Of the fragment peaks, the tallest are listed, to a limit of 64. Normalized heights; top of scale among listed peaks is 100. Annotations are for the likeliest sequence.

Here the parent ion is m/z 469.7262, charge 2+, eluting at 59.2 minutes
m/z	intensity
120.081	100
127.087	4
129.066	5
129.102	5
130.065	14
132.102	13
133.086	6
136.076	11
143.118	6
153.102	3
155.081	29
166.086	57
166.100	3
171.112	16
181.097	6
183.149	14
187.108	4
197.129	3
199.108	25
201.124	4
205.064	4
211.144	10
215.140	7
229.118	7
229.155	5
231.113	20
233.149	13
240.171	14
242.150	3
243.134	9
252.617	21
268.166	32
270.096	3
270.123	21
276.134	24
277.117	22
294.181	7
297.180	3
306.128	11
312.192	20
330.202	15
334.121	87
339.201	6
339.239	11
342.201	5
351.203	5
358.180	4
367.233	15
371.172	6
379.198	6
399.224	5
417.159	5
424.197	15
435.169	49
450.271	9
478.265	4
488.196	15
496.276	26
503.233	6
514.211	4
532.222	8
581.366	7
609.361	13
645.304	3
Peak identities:
- y1 +F, 166.09
- b2 +M[+15.9949]W, 334.12
- b3 +T, 435.17
- b4 +P, 532.22
- b5 +L, 645.30
- y2-18, 276.13
- y2-17, 277.12
- b2-64, 270.12
- b3-64, 371.17
- b3-18, 417.16
- b4-18, 514.21
- a2, 306.13
- internal TPL-18, 294.18
- internal TPL, 312.19
- internal PLQ, 339.20
- imm F, 120.08
First choice: M[+15.9949]WTPLQF
P(correct): 0.98
Modified residues: oxidation on M1; Monoisotopic mass: 937.4368 Da; Mass error: +1.1 ppm; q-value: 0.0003; Protein: Peroxisomal membrane protein 2 (Pxmp2, P42925); Position in protein: 157-163; Precursor neutral mass: 937.438 Da

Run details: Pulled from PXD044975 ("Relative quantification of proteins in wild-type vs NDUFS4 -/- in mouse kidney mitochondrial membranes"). Organism(s): Mus musculus. The study examines how loss of complex I subunit NDUFS4, in a mouse model of Leigh syndrome, affects complex I structure, assembly and function. This dataset gives label-free relative quantification of proteins in kidney mitochondrial membranes from wild-type and ndufs4 knockout littermates, with repeated injections of one sample per genotype. For digestion, trypsin was used. Run on Q Exactive HF, fragmented with HCD.